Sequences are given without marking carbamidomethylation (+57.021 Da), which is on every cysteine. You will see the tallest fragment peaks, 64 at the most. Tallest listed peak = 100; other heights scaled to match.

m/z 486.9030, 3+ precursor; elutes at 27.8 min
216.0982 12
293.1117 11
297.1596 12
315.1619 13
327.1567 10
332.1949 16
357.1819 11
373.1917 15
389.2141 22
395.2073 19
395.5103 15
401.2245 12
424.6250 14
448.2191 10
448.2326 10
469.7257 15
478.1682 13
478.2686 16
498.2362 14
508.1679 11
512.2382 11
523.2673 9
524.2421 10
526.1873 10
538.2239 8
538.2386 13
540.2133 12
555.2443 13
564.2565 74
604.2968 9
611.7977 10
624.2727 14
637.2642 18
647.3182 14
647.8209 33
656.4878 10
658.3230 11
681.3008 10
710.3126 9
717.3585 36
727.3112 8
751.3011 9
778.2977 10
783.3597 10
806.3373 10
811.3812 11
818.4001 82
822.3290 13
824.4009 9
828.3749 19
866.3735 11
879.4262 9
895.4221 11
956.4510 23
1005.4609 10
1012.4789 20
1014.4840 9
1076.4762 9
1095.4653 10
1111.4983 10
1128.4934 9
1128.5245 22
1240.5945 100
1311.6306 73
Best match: FAIN(+0.98)GHTDNVGNAK
ID confidence: very high, 98%
Molecular formula: C62H95N19O22 | Monoisotopic mass: 1457.6899 Da | Precursor mass error: -1.9 ppm | Explained intensity: 45% | Cleavages seen: 8 of 13 | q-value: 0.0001 | Precursor neutral mass: 1457.687 Da | Stretches of unproven order: G5-H6, D8-V10, N12-K14
Fragment annotation:
216.0982 12 ?
293.1117 11 ?
297.1596 12 ?
315.1619 13 y3-NH3
327.1567 10 ?
332.1949 16 b3
357.1819 11 ?
373.1917 15 ?
389.2141 22 y4
395.2073 19 ?
395.5103 15 ?
401.2245 12 ?
424.6250 14 ?
448.2191 10 ?
448.2326 10 ?
469.7257 15 y9-NH3 2+
478.1682 13 ?
478.2686 16 ?
498.2362 14 y10-NH3 2+
508.1679 11 ?
512.2382 11 ?
523.2673 9 ?
524.2421 10 ?
526.1873 10 ?
538.2239 8 ?
538.2386 13 ?
540.2133 12 ?
555.2443 13 ?
564.2565 74 b11 2+
604.2968 9 ?
611.7977 10 y12-H2O 2+
624.2727 14 b6-NH3
637.2642 18 ?
647.3182 14 y13-H2O 2+
647.8209 33 ?
656.4878 10 ?
658.3230 11 ?
681.3008 10 ?
710.3126 9 ?
717.3585 36 y7
727.3112 8 ?
751.3011 9 ?
778.2977 10 ?
783.3597 10 ?
806.3373 10 ?
811.3812 11 ?
818.4001 82 y8
822.3290 13 ?
824.4009 9 ?
828.3749 19 ?
866.3735 11 ?
879.4262 9 ?
895.4221 11 ?
956.4510 23 ?
1005.4609 10 ?
1012.4789 20 y10
1014.4840 9 ?
1076.4762 9 ?
1095.4653 10 ?
1111.4983 10 ?
1128.4934 9 ?
1128.5245 22 ?
1240.5945 100 y12
1311.6306 73 y13

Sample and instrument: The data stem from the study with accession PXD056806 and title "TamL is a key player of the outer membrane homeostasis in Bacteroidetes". The sample analysed here came from Flavobacterium johnsoniae. Recorded for this sample: medium: CYE medium. The proteins were cleaved with trypsin. Tandem mass spectra were obtained on timsTOF Pro.